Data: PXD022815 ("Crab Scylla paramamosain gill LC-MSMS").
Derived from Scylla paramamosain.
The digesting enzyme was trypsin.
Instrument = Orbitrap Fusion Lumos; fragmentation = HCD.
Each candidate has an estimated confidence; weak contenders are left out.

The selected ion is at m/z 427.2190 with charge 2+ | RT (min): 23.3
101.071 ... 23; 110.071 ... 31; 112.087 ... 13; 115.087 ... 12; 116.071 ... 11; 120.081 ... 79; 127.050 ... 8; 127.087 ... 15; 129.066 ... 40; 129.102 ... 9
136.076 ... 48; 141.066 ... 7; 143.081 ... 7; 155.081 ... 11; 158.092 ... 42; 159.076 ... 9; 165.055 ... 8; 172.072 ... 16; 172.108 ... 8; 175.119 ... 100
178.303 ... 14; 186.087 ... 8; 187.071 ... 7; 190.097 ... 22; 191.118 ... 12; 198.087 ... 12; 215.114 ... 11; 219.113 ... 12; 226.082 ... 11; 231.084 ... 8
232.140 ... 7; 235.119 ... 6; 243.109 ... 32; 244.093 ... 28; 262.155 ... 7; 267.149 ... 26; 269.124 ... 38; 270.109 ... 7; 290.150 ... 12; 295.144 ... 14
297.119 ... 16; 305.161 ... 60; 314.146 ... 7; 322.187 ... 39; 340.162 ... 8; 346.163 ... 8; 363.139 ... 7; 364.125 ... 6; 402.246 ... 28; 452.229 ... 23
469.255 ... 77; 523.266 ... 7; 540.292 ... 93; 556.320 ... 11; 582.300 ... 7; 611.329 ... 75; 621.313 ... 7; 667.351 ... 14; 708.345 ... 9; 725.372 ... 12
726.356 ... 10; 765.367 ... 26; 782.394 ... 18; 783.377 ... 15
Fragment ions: a2 at 101.071 | R-17 immonium at 112.087 | AA-28 internal at 115.087 | F immonium at 120.081 | b2 at 129.066 | AA internal at 143.081 | y1-17 at 158.092 | GN internal at 172.072 | y1 at 175.119 | NA internal at 186.087 | AF-28 internal at 191.118 | a3 at 215.114 | AF internal at 219.113 | b3-17 at 226.082 | b3 at 243.109 | FF-28 internal at 267.149 | AAF internal at 290.150 | FF internal at 295.144 | b4-17 at 297.119 | y2-17 at 305.161 | b4 at 314.146 | y2 at 322.187 | y3-17 at 452.229 | y3 at 469.255 | y4-17 at 523.266 | y4 at 540.292 | y5 at 611.329 | y6-17 at 708.345 | y6 at 725.372 | y7-17 at 765.367 | y7 at 782.394
Rank 1: AGNAAFFR - near certain
Mods: none | Molecular formula: C39H56N12O10 | Calculated monoisotopic mass: 852.4242 Da | Error: -0.9 ppm | Explained intensity: 68% | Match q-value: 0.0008 | Measured neutral mass: 852.423 Da | Specificity: one end was not made by the enzyme